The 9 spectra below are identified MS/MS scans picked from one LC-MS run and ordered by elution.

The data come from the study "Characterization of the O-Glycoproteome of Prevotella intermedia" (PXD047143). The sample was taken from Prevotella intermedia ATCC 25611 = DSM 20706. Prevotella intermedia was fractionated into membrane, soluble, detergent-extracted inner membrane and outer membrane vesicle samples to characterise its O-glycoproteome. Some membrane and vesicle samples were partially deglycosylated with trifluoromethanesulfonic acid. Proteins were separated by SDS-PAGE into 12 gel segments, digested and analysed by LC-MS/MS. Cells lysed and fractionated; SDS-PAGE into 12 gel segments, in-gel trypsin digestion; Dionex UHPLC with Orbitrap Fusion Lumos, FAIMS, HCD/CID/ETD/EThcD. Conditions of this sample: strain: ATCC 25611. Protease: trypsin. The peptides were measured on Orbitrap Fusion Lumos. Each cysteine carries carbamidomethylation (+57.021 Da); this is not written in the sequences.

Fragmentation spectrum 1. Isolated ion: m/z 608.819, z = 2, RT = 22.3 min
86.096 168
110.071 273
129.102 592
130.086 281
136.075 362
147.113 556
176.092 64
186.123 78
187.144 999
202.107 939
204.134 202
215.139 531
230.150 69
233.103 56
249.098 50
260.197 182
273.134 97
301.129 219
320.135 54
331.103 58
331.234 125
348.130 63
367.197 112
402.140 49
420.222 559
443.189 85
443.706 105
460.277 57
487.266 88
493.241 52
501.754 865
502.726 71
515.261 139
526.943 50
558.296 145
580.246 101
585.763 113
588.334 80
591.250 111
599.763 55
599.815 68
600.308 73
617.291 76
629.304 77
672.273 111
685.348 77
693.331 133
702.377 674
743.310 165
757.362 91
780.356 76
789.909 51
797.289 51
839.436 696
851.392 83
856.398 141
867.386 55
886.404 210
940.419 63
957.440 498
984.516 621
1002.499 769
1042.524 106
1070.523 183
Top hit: TLYHNQEAIK
Reliability: very strong, 99%
Calculated monoisotopic mass: 1215.6248 Da | Protein's organism: Prevotella intermedia
Peak labels:
  86.096 imm(L/I)
  110.071 imm(H)
  129.102 y1-H2O
  130.086 y1-NH3
  136.075 imm(Y)
  147.113 y1
  187.144 a2
  215.139 b2
  260.197 y2
  273.134 int YH-CO
  301.129 int YH
  331.234 y3
  420.222 y7(2+)
  443.189 int NQEA
  443.706 b7(2+)
  460.277 y4
  487.266 a4
  493.241 y8-NH3(2+)
  501.754 y8(2+)
  515.261 b4
  558.296 y9(2+)
  588.334 y5
  599.815 precursor-H2O(2+)
  600.308 precursor-NH3(2+)
  629.304 b5
  685.348 y6-NH3
  702.377 y6
  757.362 b6
  839.436 y7
  886.404 b7
  940.419 b8-NH3
  957.440 b8
  1002.499 y8
  1042.524 a9
  1070.523 b9

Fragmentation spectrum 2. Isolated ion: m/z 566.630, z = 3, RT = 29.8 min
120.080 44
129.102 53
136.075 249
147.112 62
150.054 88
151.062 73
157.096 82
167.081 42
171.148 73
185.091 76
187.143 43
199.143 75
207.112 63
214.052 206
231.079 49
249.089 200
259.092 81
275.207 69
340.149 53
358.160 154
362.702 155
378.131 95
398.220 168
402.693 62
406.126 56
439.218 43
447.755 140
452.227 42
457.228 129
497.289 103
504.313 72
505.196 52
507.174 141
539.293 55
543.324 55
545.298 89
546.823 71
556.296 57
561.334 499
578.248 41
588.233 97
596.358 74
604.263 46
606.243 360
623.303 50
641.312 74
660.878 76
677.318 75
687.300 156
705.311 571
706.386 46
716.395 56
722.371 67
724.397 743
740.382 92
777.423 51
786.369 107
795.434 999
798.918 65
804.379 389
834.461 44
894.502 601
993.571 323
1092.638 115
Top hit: TM[+15.9949]EEVVVVAYGTQKK
Reliability: very strong, 99%
Calculated monoisotopic mass: 1696.8706 Da
Peak labels:
  129.102 y1-H2O
  136.075 imm(Y)
  147.112 y1
  171.148 int VV-CO
  185.091 b2-CH4SO
  199.143 int VV
  231.079 b2-H2O
  249.089 b2
  259.092 int EE
  275.207 y2
  340.149 int EEV-H2O
  358.160 int EEV
  362.702 y6(2+)
  378.131 b3
  398.220 y7(2+)
  406.126 int M[+15.9949]EE
  447.755 y8(2+)
  457.228 int EEVV
  497.289 y9(2+)
  504.313 y4
  505.196 int M[+15.9949]EEV
  507.174 b4
  543.324 y5-H2O
  545.298 precursor-CH4SO(3+)
  546.823 y10(2+)
  561.334 y5
  578.248 a5
  588.233 b5-H2O
  596.358 y11(2+)
  606.243 b5
  641.312 b6-CH4SO
  660.878 y12(2+)
  677.318 a6
  687.300 b6-H2O
  705.311 b6
  706.386 y6-H2O
  716.395 y13-H2O(2+)
  724.397 y6
  740.382 b7-CH4SO
  777.423 y7-H2O
  786.369 b7-H2O
  795.434 y7
  798.918 y14(2+)
  804.379 b7
  894.502 y8
  993.571 y9
  1092.638 y10

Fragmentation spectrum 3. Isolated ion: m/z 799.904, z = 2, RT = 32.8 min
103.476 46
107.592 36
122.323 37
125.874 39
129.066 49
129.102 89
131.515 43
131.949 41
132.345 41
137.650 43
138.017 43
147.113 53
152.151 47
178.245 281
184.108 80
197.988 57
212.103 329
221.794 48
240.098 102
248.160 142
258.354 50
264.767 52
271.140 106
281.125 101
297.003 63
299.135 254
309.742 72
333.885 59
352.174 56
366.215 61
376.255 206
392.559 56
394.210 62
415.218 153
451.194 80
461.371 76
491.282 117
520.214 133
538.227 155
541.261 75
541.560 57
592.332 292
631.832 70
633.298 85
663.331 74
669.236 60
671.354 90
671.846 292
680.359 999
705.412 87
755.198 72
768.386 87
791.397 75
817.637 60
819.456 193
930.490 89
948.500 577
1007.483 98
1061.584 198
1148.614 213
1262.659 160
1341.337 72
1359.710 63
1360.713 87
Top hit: [-17.0265]-QQPNSIENITDKTK
Reliability: very strong, 99%
Calculated monoisotopic mass: 1597.7948 Da
Peak labels:
  129.102 y1-H2O
  147.113 y1
  212.103 a2
  240.098 b2
  248.160 y2
  281.125 int PNS-H2O
  299.135 int PNS
  376.255 y3
  451.194 b4
  491.282 y4
  520.214 b5-H2O
  538.227 b5
  541.261 int PNSIE
  592.332 y5
  631.832 y11(2+)
  633.298 b6-H2O
  671.354 y12-H2O(2+)
  671.846 y12-NH3(2+)
  680.359 y12(2+)
  705.412 y6
  791.397 precursor-NH3(2+)
  819.456 y7
  930.490 y8-H2O
  948.500 y8
  1007.483 b9
  1061.584 y9
  1148.614 y10
  1262.659 y11
  1359.710 y12
  1360.713 y12 iso1

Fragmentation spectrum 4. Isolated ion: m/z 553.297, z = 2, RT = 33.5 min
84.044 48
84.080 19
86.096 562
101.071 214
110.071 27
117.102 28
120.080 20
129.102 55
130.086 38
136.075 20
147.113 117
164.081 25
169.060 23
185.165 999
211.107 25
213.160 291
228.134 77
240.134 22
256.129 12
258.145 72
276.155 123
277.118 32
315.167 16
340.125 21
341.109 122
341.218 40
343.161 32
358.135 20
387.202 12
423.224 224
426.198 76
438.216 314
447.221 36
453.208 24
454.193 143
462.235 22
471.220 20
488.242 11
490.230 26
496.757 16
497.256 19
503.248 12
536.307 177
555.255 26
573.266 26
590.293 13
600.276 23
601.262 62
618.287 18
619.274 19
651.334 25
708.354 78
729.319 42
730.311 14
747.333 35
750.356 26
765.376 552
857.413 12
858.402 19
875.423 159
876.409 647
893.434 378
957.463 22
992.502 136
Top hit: IVQGGDLFEK
Reliability: very strong, 99%
Calculated monoisotopic mass: 1104.5815 Da | Protein's organism: Prevotella intermedia
Peak labels:
  84.044 imm(E-H2O)
  84.080 imm(K-NH3)
  86.096 imm(L/I)
  101.071 imm(Q)
  120.080 imm(F)
  129.102 y1-H2O
  130.086 y1-NH3
  147.113 y1
  185.165 a2
  213.160 b2
  228.134 int VQ
  258.145 y2-H2O
  276.155 y2
  277.118 int FE
  341.218 b3
  343.161 int GGDL
  358.135 int QGGD
  423.224 y3
  438.216 y8-H2O(2+)
  447.221 y8(2+)
  488.242 y9-NH3(2+)
  496.757 y9(2+)
  497.256 y9(2+) iso1
  536.307 y4
  651.334 y5
  708.354 y6
  765.376 y7
  875.423 y8-H2O
  876.409 y8-NH3
  893.434 y8
  992.502 y9

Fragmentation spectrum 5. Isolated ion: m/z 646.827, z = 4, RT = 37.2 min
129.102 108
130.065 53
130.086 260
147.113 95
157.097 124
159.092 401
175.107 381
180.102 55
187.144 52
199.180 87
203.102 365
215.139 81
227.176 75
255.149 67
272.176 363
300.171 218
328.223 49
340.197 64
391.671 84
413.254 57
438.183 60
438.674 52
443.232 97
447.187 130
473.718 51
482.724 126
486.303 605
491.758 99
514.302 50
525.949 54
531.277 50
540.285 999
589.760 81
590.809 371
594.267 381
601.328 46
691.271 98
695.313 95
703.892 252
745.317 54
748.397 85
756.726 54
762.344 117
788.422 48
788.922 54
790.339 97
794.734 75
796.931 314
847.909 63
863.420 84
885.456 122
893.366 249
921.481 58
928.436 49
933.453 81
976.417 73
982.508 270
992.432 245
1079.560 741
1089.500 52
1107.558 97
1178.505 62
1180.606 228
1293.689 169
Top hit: TTDGKDM[+15.9949]QVWIITPPHFDPNKK
Reliability: very strong, 99%
Calculated monoisotopic mass: 2583.2792 Da
Peak labels:
  129.102 y1-H2O
  130.086 y1-NH3
  147.113 y1
  159.092 imm(W)
  175.107 a2
  187.144 int IT-CO
  199.180 int II-CO
  203.102 b2
  215.139 int IT
  227.176 int II
  272.176 int WI-CO
  300.171 int WI
  328.223 int IIT
  340.197 int PNK
  413.254 int WII
  438.183 b8-H2O(2+)
  438.674 b8-NH3(2+)
  443.232 y7(2+)
  447.187 b8(2+)
  486.303 y4
  491.758 y8(2+)
  514.302 int WIIT
  531.277 y9-H2O(2+)
  540.285 y9(2+)
  589.760 b10(2+)
  590.809 y10(2+)
  594.267 int PPHFD
  601.328 y5
  703.892 y12(2+)
  748.397 y6
  788.422 y13-NH3(2+)
  788.922 y13-NH3(2+) iso1
  794.734 y20(3+)
  796.931 y13(2+)
  885.456 y7
  893.366 b8
  928.436 b9-CH4SO
  982.508 y8
  992.432 b9
  1079.560 y9
  1178.505 b10
  1180.606 y10
  1293.689 y11

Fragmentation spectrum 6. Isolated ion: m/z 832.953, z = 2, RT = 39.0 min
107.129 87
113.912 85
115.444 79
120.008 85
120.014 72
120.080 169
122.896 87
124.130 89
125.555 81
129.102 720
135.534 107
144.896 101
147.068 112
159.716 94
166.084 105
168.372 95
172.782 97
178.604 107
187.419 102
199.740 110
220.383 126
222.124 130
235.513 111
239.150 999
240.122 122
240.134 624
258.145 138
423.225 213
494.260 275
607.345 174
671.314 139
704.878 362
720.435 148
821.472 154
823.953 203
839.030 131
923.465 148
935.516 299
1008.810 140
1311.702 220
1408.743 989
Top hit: QKPTFQNTILAFEK
Reliability: very strong, 99%
Calculated monoisotopic mass: 1663.8934 Da
Peak labels:
  120.080 imm(F)
  129.102 y1-H2O
  239.150 b2-H2O
  240.134 b2-NH3
  258.145 y2-H2O
  423.225 y3
  494.260 y4
  607.345 y5
  704.878 y12(2+)
  720.435 y6
  821.472 y7
  823.953 precursor-H2O(2+)
  935.516 y8
  1311.702 y11
  1408.743 y12

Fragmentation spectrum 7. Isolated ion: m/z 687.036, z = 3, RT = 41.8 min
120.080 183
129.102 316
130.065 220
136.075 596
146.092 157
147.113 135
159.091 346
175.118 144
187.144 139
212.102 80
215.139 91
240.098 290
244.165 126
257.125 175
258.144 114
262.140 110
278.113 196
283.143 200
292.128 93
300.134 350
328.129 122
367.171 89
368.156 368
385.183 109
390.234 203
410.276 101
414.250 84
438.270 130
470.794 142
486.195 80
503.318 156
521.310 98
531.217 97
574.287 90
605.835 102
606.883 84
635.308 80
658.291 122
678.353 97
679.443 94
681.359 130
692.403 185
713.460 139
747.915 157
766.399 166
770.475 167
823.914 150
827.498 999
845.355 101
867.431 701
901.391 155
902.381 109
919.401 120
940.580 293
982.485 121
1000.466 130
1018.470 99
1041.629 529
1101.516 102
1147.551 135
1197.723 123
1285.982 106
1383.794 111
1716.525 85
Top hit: QQQYQWGVTLGGPIIKDK
Reliability: very strong, 99%
Calculated monoisotopic mass: 2058.0898 Da
Peak labels:
  129.102 y1-H2O
  136.075 imm(Y)
  147.113 y1
  159.091 imm(W)
  187.144 int TL-CO
  212.102 int GGP
  215.139 int TL
  240.098 b2-NH3
  257.125 b2
  258.144 int GVT
  262.140 y2
  292.128 int QY
  367.171 b3-H2O
  368.156 b3-NH3
  385.183 b3
  390.234 y3
  414.250 y8(2+)
  470.794 y9(2+)
  503.318 y4
  531.217 b4-NH3
  658.291 b5-H2O
  681.359 precursor-NH3(3+)
  692.403 y13(2+)
  713.460 y6
  747.915 y14-NH3(2+)
  770.475 y7
  827.498 y8
  845.355 b6-NH3
  901.391 b7-H2O
  902.381 b7-NH3
  919.401 b7
  940.580 y9
  1000.466 b8-H2O
  1018.470 b8
  1041.629 y10
  1101.516 b9-H2O
  1197.723 y12
  1383.794 y13

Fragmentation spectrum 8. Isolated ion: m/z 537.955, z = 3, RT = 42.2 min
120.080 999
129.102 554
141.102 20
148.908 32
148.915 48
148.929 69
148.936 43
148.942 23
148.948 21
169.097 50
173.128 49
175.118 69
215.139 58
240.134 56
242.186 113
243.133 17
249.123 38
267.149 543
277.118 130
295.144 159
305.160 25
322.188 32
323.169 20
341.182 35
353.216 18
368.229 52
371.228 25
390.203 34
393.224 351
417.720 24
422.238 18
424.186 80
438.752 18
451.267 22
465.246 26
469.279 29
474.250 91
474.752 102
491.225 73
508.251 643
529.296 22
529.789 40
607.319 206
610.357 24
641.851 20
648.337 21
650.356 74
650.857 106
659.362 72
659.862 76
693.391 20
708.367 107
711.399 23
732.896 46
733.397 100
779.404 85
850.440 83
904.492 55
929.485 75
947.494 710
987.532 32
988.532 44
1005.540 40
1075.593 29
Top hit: FFELKPAATVDAFR
Reliability: very strong, 99%
Calculated monoisotopic mass: 1610.8457 Da
Peak labels:
  120.080 imm(F)
  141.102 int PA-CO
  169.097 int PA
  175.118 y1
  215.139 int EL-CO
  240.134 int PAA
  242.186 int LK
  243.133 int EL
  249.123 int FE-CO
  267.149 a2
  277.118 int FE
  295.144 b2
  305.160 y2-NH3
  322.188 y2
  341.182 int PAAT
  353.216 int ELK-H2O
  368.229 int KPAA
  371.228 int ELK
  390.203 y7(2+)
  393.224 y3
  424.186 b3
  465.246 y9-H2O(2+)
  474.250 y9(2+)
  474.752 y9(2+) iso1
  491.225 y4-NH3
  508.251 y4
  529.296 y10-H2O(2+)
  529.789 y10-NH3(2+)
  607.319 y5
  648.337 b5-NH3
  650.356 y12-H2O(2+)
  650.857 y12-H2O(2+) iso1
  659.362 y12(2+)
  659.862 y12(2+) iso1
  708.367 y6
  732.896 y13(2+)
  779.404 y7
  850.440 y8
  904.492 b8
  929.485 y9-H2O
  947.494 y9
  987.532 b9-H2O
  1005.540 b9
  1075.593 y10

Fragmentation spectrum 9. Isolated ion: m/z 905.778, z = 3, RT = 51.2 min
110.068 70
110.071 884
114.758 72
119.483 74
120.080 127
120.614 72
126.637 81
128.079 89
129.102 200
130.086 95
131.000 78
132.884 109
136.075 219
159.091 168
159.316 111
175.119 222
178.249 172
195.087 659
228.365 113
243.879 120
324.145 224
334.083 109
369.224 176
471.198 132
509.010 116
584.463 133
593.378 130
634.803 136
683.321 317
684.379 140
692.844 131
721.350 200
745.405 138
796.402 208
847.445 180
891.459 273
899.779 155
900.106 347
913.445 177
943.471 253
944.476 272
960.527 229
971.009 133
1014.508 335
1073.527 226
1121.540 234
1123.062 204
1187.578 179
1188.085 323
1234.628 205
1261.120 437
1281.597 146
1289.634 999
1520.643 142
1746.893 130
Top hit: HGFEVGVRPGACVDLTEGLCLCLR
Reliability: strong, 90%
Calculated monoisotopic mass: 2714.3091 Da
Peak labels:
  110.071 imm(H)
  120.080 imm(F)
  175.119 y1
  195.087 b2
  324.145 b3-H2O
  471.198 b4
  721.350 y5
  891.459 y7
  899.779 precursor-H2O(3+)
  900.106 precursor-NH3(3+)
  1073.527 y19(2+)
  1121.540 y9
  1123.062 y20(2+)
  1187.578 y21(2+)
  1188.085 y21(2+) iso1
  1234.628 y10
  1261.120 y22(2+)
  1289.634 y23(2+)